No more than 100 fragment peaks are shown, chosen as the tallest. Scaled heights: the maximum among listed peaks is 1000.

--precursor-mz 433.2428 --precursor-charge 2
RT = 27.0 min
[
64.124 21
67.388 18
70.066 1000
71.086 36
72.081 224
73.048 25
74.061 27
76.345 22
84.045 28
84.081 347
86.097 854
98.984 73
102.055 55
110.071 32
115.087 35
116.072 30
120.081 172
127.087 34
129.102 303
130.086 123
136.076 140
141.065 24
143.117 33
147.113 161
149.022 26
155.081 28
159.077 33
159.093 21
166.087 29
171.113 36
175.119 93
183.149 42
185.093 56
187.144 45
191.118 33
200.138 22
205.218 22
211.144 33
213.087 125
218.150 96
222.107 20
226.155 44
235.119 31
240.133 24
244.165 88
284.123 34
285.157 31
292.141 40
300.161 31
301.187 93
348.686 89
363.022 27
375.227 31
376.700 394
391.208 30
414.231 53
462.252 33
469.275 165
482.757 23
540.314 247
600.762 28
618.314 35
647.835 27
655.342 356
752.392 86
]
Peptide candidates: {"LPDAPAGPK": 0.99}
Theoretical neutral mass: 864.4705 Da | Precursor error: +0.6 ppm | Share of listed intensity explained: 70% | Observed mass: 864.471 Da | Order not fixed by the main ion series: P5-A6
Fragment matches:
147.113 y_1
244.165 y_2
301.187 y_3
469.275 y_5
540.314 y_6
655.342 y_7
752.392 y_8
376.700 y_8(2+)
211.144 b_2
129.102 y_1-H2O
130.086 y_1-NH3
226.155 y_2-H2O
183.149 a_2
127.087 int(GP-CO)
155.081 int(GP)
185.093 int(PD-CO)
213.087 int(PD)
240.133 int(APA)
284.123 int(PDA)
70.066 immonium P
84.081 immonium K-NH3
86.097 immonium L/I

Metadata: The digest was prepared with trypsin. The mass spectrometer used was Q Exactive, with HCD as the fragmentation method.